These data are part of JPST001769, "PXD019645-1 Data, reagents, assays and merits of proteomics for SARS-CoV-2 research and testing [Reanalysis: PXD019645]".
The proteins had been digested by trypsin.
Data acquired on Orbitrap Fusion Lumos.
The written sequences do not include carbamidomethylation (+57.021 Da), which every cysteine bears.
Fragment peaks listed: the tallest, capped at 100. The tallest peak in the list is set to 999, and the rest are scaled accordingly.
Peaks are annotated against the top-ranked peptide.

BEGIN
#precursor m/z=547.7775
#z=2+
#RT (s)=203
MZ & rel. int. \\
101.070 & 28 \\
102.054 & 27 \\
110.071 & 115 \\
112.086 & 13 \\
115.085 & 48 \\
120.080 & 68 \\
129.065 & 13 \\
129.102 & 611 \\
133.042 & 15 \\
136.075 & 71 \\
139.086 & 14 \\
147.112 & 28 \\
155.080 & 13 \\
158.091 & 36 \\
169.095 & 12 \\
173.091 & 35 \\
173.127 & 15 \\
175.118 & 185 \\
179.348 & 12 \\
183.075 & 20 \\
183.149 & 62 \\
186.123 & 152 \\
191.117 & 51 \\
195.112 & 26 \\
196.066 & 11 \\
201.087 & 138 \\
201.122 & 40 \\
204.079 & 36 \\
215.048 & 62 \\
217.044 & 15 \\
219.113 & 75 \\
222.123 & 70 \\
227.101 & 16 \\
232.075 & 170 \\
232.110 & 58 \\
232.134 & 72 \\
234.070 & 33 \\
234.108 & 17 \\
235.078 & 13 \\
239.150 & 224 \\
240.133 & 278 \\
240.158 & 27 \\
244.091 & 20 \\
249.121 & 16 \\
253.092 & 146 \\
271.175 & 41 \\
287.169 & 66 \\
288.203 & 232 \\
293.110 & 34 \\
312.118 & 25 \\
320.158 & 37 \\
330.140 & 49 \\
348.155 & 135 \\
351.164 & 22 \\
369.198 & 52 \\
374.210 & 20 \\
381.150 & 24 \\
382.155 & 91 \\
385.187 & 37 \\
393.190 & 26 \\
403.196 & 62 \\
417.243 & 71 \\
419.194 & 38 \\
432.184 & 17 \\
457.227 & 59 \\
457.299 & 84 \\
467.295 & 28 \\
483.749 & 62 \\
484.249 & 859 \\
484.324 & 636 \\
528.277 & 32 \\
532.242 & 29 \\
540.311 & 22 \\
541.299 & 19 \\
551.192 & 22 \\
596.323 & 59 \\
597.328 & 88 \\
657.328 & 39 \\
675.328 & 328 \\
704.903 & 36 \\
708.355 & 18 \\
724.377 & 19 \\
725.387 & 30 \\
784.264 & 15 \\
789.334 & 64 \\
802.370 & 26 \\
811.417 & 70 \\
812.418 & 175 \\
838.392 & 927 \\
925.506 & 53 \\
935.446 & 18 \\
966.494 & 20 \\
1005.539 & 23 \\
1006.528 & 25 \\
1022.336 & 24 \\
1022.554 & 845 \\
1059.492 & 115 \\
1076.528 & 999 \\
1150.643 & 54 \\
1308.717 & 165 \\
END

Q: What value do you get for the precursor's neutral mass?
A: In daltons, 1093.540, from (m/z − 1.00728) × 2.

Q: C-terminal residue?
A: Arginine, symbol R.

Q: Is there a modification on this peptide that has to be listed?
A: The answer is no.

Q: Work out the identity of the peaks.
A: {"175.118": "y1 +R", "288.203": "y2 +I", "417.243": "y3 +E", "675.328": "y5 +EE", "838.392": "y6 +Y", "966.494": "y7 +K", "483.749": "y7^2+", "158.091": "y1-NH3", "271.175": "y2-NH3", "528.277": "y4-H2O", "239.150": "b2-H2O", "240.133": "b2-NH3", "403.196": "b3-NH3", "532.242": "b4-NH3", "789.334": "b6-H2O", "101.070": "a1", "102.054": "E immonium", "112.086": "R-NH3 immonium", "136.075": "Y immonium"}

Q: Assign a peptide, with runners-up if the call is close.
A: QKYEEEIR [99%]

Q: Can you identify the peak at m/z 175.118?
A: For m/z 175.118, the assignment is y1: the last residue (R), charge 1+.

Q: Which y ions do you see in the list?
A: y1, y2, y3, y5, y6 and y7.

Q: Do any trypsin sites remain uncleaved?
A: Yes, 1: after K2.